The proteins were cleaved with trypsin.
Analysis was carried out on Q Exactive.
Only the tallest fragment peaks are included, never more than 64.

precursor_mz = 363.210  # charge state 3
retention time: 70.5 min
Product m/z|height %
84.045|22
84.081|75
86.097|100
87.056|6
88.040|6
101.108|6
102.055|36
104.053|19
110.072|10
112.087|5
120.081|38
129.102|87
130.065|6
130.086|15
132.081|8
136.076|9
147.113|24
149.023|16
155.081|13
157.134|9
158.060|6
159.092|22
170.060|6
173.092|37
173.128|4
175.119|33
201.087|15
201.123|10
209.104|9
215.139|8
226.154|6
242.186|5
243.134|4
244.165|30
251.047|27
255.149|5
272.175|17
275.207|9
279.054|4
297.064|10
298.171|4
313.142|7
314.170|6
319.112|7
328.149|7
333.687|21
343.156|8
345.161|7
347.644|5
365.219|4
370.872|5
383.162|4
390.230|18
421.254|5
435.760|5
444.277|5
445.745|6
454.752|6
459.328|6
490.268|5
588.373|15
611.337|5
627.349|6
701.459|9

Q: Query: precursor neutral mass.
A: A neutral mass of 1086.608 Da follows from (m/z − 1.00728) × 3.

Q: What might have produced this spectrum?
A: AEWIEAIKK (firm, 99%)

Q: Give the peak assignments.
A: y1 (147.113), y2 (275.207), y4 (459.328), y5 (588.373), y6 (701.459), b2 (201.087), y1-H2O (129.102), y1-NH3 (130.086), y7-NH3++ (435.760), a2 (173.092), internal-IEA (314.170), E-H2O immonium (84.045), K-NH3 immonium (84.081), L/I immonium (86.097), K immonium (101.108), E immonium (102.055), W immonium (159.092)

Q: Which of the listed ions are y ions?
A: y1, y2, y4, y5 and y6.